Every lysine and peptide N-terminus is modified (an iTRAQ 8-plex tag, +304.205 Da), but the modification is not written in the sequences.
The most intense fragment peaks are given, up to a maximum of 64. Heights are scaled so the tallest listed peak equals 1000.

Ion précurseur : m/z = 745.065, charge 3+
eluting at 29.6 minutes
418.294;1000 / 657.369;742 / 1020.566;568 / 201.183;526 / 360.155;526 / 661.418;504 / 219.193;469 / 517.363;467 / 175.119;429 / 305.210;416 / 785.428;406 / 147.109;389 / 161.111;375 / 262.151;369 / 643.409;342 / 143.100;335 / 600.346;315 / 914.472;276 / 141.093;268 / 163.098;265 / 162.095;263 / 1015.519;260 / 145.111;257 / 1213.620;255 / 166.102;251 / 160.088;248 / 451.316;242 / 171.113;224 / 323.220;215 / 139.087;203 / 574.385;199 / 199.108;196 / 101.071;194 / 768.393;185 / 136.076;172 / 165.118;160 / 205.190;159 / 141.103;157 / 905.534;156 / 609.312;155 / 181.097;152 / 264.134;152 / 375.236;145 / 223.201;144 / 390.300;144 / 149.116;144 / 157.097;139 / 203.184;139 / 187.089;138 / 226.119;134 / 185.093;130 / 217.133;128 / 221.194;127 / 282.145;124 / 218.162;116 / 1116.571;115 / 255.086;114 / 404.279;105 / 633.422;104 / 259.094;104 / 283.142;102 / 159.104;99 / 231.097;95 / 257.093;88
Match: IVGSPFDPTTEQGPQISR 99%
Molecular formula: C91[13C]7H157N26[15N]O32
Monoisotopic mass: 2232.1693 Da
Matched intensity: 58%
Measured neutral mass: 2232.173 Da
Stretches of unproven order: P5-F6, P14-Q15
Ions assigned:
418.294;1000 <b1> / 657.369;742 <y6> / 1020.566;568 <b7> / 201.183;526 <none> / 360.155;526 <int(PFD)> / 661.418;504 <b4> / 219.193;469 <none> / 517.363;467 <b2> / 175.119;429 <y1> / 305.210;416 <tag ion> / 785.428;406 <y7> / 147.109;389 <none> / 161.111;375 <none> / 262.151;369 <y2> / 643.409;342 <b4-H2O> / 143.100;335 <none> / 600.346;315 <y5> / 914.472;276 <y8> / 141.093;268 <none> / 163.098;265 <none> / 162.095;263 <none> / 1015.519;260 <y9> / 145.111;257 <none> / 1213.620;255 <y11> / 166.102;251 <none> / 160.088;248 <none> / 451.316;242 <none> / 171.113;224 <int(PT-CO)> / 323.220;215 <none> / 139.087;203 <none> / 574.385;199 <b3> / 199.108;196 <int(PT)> / 101.071;194 <Imm-Q> / 768.393;185 <y7-NH3> / 136.076;172 <none> / 165.118;160 <none> / 205.190;159 <none> / 141.103;157 <none> / 905.534;156 <b6> / 609.312;155 <none> / 181.097;152 <int(PT-H2O)> / 264.134;152 <none> / 375.236;145 <y3> / 223.201;144 <none> / 390.300;144 <a1> / 149.116;144 <none> / 157.097;139 <int(VG)> / 203.184;139 <none> / 187.089;138 <none> / 226.119;134 <int(PQ)> / 185.093;130 <int(SP)> / 217.133;128 <none> / 221.194;127 <none> / 282.145;124 <none> / 218.162;116 <none> / 1116.571;115 <y10> / 255.086;114 <none> / 404.279;105 <none> / 633.422;104 <a4> / 259.094;104 <none> / 283.142;102 <int(QGP)> / 159.104;99 <none> / 231.097;95 <int(TE)> / 257.093;88 <none>

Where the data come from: The sample was taken from Acanthochromis polyacanthus. Enzyme used for proteolysis: trypsin. The instrument in this experiment was Q Exactive HF.